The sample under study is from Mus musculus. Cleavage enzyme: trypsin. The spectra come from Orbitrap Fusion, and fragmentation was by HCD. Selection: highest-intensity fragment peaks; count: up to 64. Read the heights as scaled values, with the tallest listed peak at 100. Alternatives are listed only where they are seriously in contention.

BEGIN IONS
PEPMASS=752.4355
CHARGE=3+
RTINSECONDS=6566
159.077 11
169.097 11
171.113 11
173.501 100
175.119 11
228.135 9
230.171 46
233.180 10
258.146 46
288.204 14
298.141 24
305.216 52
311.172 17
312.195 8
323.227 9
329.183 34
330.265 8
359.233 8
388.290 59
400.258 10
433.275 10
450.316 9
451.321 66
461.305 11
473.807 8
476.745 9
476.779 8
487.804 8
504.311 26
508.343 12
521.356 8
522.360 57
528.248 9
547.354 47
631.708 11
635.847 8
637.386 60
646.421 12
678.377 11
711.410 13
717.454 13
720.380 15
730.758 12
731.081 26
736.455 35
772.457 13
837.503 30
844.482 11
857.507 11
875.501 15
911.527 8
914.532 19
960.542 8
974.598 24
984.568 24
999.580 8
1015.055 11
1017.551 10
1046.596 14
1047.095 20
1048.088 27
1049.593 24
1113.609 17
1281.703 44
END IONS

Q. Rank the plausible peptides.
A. TGVAVNK[+304.2071]PAEFTVDAK[+304.2071] (near certain)

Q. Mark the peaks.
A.
mz,ion
159.077,b2
228.135,int. GVA
258.146,b3
298.141,int. PAE
305.216,tag ion
311.172,b4-H2O
329.183,b4
451.321,y1
487.804,b7 2+
522.360,y2
637.386,y3
646.421,int. VNK[+304.2071]
736.455,y4
837.503,y5
857.507,y10 2+
914.532,y11 2+
974.598,b7
984.568,y6
999.580,y13 2+
1113.609,y7
1281.703,y9

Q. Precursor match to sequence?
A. A theoretical m/z of 752.4346 puts the error at +1.3 ppm.

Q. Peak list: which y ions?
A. y1, y2, y3, y4, y5, y6, y7, y9, y10, y11 and y13.

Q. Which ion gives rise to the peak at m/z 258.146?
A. What appears at m/z 258.146 is b3, namely the first 3 residues (TGV), charge 1+.